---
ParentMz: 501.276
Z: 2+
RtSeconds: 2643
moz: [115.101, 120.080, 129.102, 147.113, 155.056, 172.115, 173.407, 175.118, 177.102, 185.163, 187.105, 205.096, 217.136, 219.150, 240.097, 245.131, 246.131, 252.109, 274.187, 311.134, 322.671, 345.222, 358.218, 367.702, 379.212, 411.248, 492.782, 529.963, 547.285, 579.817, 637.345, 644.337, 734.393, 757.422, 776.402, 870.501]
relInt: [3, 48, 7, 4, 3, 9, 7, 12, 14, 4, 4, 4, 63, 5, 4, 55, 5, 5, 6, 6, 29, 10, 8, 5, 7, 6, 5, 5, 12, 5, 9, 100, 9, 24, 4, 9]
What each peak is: 175.118: y1 | 345.222: y3 | 547.285: y5 | 644.337: y6 | 322.671: y6^2 | 757.422: y7 | 379.212: y7^2 | 870.501: y8 | 245.131: b2 | 358.218: b3 | 217.136: a2
Call: MLLPSDVAR, 99%
Molecular formula: C43H76N12O13S; Monoisotopic mass: 1000.5376 Da; Share of listed intensity explained: 64%; Cleavages seen: 6 of 8; Protein: Protein NPAT (NPAT, Q14207); Protein positions: 1-9; Precursor neutral mass: 1000.537 Da; Residues whose order the peaks leave open: S5-D6, V7-A8

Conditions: Derived from Homo sapiens. Recorded for this sample: strain: HaCaT; material: keratinocyte cell lysate; medium: DMEM with 10% fetal bovine serum. The protease used was trypsin. Mass spectrometer: Orbitrap Fusion. Fragmentation method: HCD.